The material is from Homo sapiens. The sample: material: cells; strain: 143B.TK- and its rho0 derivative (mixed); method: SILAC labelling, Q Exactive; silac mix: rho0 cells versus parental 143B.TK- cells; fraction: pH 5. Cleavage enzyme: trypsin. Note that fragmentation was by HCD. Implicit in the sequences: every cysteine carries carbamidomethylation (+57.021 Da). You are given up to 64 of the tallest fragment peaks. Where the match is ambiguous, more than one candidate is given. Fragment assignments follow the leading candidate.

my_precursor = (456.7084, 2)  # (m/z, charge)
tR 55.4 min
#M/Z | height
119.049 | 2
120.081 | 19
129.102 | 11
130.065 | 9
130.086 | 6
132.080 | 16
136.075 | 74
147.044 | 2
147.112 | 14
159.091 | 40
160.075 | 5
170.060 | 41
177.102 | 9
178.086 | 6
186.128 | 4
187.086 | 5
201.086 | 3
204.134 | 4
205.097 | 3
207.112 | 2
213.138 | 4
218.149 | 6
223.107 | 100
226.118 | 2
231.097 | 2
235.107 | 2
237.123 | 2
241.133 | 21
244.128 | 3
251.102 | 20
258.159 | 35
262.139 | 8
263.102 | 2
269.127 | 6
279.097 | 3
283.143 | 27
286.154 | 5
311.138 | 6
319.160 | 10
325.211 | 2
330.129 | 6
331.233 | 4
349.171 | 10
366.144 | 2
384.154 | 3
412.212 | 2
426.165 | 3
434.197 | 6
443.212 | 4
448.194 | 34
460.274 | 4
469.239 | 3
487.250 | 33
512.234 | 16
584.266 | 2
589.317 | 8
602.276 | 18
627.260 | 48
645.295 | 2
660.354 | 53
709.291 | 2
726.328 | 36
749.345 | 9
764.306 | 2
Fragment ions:
147.11  y1
262.14  y2
349.17  y3
512.23  y4
627.26  y5
726.33  y6
286.15  b2
129.10  y1-H2O
130.09  y1-NH3
244.13  y2-H2O
258.16  a2
448.19  p-NH3^2
136.08  imm(Y)
159.09  imm(W)
Rank 1: WVDYSDK (75%) or WVDYSN(+0.98)K (10%)
Different peptides fit this precursor.